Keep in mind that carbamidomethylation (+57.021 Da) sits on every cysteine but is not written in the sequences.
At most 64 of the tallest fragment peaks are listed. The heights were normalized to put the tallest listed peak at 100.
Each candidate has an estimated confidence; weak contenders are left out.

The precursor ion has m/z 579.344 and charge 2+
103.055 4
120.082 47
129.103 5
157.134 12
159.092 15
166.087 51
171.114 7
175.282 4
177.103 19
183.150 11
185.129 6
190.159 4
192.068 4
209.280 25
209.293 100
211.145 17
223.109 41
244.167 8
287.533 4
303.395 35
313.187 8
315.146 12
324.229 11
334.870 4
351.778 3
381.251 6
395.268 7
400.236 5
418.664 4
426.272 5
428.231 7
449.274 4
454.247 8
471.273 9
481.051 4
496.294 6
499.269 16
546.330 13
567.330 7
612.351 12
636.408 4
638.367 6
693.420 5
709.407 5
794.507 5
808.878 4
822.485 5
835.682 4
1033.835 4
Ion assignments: imm F (120.08), a2 (157.13), imm W (159.09), y1 (166.09), b2 (185.13), y2 (223.11), WGA internal (315.15), LPL internal (324.23), PLLG internal (381.25), ALPL internal (395.27), a4 (400.24), b4 (428.23), y4 (449.27), a5 (471.27), b5 (499.27), y5 (546.33), b6 (612.35), b7 (709.41), b8 (822.49)
Sequence: ALWGALPLLGF
Reliability: 0.99
Also possible: none
Elemental formula: C59H88N12O12
Backbone bonds with an ion: 8 of 10
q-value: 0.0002
Organism: Drosophila melanogaster
Measured neutral mass: 1156.673 Da
Cleavage: one end was not made by the enzyme

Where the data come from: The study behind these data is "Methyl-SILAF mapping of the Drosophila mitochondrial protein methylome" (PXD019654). The sample under study is from Drosophila melanogaster. Protease: trypsin. For these spectra the fragmentation method was HCD.